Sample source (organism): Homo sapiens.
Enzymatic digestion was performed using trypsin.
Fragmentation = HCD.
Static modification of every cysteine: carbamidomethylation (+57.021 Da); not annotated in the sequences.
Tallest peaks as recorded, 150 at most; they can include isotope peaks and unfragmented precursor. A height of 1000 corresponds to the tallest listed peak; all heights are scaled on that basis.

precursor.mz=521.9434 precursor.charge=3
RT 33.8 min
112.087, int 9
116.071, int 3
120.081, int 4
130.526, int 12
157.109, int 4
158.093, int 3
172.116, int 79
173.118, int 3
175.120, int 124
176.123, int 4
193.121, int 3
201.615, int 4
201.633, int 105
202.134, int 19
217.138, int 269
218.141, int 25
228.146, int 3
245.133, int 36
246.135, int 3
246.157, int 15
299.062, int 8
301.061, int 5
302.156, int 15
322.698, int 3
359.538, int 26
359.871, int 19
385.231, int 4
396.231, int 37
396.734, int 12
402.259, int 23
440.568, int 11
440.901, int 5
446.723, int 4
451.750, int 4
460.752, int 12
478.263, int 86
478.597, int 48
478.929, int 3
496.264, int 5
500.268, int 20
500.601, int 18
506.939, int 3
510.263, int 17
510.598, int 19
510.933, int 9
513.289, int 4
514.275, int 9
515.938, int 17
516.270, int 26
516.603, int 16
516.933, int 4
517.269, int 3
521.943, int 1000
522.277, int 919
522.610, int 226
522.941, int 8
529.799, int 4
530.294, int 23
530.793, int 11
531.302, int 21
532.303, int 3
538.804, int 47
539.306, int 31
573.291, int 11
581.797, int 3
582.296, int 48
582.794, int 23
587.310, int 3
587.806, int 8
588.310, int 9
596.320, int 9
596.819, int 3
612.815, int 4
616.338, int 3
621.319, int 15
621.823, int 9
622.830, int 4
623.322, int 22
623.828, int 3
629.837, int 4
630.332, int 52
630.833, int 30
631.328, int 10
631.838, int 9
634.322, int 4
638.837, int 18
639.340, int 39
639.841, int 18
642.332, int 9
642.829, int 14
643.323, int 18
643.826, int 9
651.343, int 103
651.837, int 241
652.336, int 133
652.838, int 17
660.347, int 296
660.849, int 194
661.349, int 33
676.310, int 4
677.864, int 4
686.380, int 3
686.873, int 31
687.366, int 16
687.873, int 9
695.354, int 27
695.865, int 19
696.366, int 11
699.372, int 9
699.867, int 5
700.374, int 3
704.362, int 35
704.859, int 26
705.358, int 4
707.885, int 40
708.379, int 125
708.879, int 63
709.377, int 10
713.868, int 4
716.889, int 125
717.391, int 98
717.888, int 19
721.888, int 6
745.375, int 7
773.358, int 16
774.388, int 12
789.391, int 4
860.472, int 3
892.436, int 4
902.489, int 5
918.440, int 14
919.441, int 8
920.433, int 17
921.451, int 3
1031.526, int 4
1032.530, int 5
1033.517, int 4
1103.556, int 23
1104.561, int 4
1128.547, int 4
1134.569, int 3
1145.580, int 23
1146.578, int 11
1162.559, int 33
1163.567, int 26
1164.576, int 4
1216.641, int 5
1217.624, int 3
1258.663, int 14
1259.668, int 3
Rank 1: MLGADREFIEARR
Probability: 99%
Modified residues: none
Formula: C66H110N22O20S
Matched intensity: 83%
Bond coverage: 11 of 12
Organism: Homo sapiens
Neutral mass: 1562.808 Da
Peak labels: 521.943 = parent^3+, 522.277 = parent^3+ M+1, 660.347 = y11^2+, 217.138 = a2, 651.837 = y11-NH3^2+, 522.610 = parent^3+ M+2, 660.849 = y11^2+ M+1, 652.336 = y11-NH3^2+ M+1, 716.889 = y12^2+, 708.379 = y12-NH3^2+, 175.120 = y1, 201.633 = y3^2+, 651.343 = y11-H2O^2+, 717.391 = y12^2+ M+1, 478.263 = y12^3+, 708.879 = y12-NH3^2+ M+1, 478.597 = y12^3+ M+1, 538.804 = y8^2+, 707.885 = y12-H2O^2+, 396.231 = y6^2+, 245.133 = b2, 1162.559 = b10, 661.349 = y11^2+ M+2, 539.306 = y8^2+ M+1, 695.354 = b12^2+, 516.270 = parent-NH3^3+, 1163.567 = b10 M+1, 218.141 = a2 M+1, 402.259 = y3, 530.294 = y8-NH3^2+, 623.322 = y10-NH3^2+, 202.134 = y3^2+ M+1, 717.888 = y12^2+ M+2, 515.938 = parent-H2O^3+, 652.838 = y11-NH3^2+ M+2, 920.433 = b8, 516.603 = parent-NH3^3+ M+1, 773.358 = b7, 302.156 = b3, 460.752 = y7^2+, 396.734 = y6^2+ M+1, 440.568 = y11^3+, 530.793 = y8-NH3^2+ M+1, 709.377 = y12-NH3^2+ M+2, 112.087 = Imm-R-NH3, 514.275 = y4-NH3, 588.310 = y9-NH3^2+ M+1, 596.320 = y9^2+, 522.941 = parent^3+ M+3, 587.806 = y9-NH3^2+, 440.901 = y11^3+ M+1, 902.489 = y7-H2O, 1164.576 = b10 M+2, 1033.517 = b9, 516.933 = parent-NH3^3+ M+2, 513.289 = y4-H2O, 157.109 = y1-H2O, 892.436 = a8, 529.799 = y8-H2O^2+, 120.081 = Imm-F, 385.231 = y3-NH3, 451.750 = y7-H2O^2+, 176.123 = y1 M+1, 517.269 = parent-NH3^3+ M+3, 158.093 = y1-NH3, 1134.569 = a10, 228.146 = AR internal, 478.929 = y12^3+ M+2, 596.819 = y9^2+ M+1, 623.828 = y10-NH3^2+ M+1, 587.310 = y9-H2O^2+, 193.121 = y3-NH3^2+, 246.135 = b2 M+1, 322.698 = y5^2+